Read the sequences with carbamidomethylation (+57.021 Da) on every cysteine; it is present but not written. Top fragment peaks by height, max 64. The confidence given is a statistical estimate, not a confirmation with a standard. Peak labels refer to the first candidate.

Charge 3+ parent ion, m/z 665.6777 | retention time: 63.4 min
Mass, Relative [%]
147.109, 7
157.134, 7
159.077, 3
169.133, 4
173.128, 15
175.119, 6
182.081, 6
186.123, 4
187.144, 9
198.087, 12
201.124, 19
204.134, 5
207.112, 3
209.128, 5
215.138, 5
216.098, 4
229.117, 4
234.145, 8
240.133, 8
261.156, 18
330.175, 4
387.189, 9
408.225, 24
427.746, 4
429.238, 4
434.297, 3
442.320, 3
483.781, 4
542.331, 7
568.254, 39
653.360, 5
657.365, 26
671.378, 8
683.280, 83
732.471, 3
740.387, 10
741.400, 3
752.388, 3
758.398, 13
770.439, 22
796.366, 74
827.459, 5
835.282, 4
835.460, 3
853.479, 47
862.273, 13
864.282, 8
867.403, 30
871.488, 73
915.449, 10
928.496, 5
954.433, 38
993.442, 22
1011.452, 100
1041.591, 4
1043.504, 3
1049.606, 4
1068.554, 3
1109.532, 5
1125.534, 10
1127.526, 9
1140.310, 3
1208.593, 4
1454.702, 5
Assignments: {"159.077": "SA internal", "173.128": "a2", "186.123": "y2-H2O", "187.144": "LT-CO internal", "198.087": "GSA-H2O internal", "201.124": "b2", "204.134": "y2", "215.138": "LT internal", "216.098": "GSA internal", "229.117": "DL internal", "240.133": "b3-H2O", "261.156": "y3", "330.175": "SGGK internal", "387.189": "SALD internal", "408.225": "y4", "483.781": "b10-H2O 2+", "542.331": "b6", "568.254": "y5", "683.280": "y6", "770.439": "b8", "796.366": "y7", "853.479": "b9-H2O", "867.403": "y8", "871.488": "b9", "954.433": "y9", "993.442": "y10-H2O", "1011.452": "y10", "1041.591": "b11"}
Top candidate: LSGGKVDLTIGSALDCFGGK
Conf.: 0.99
Could also be: -
Formula: C86H143N23O29S
Cleavages seen: 13 of 19
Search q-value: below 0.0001
Organism: Sordaria macrospora
Order not fixed by the main ion series: L1-S2, G3-V6, D7-L8, G19-K20

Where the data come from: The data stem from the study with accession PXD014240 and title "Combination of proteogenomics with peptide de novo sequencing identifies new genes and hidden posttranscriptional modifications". The sample material stems from Sordaria macrospora. Sample conditions: strain: R19027 (wild type); genotype: wild type; genome: PRJNA391581; material: mycelium; time: 7 days; medium: BMM liquid medium; method: trypsin digestion, pH 8. Proteolysis: trypsin.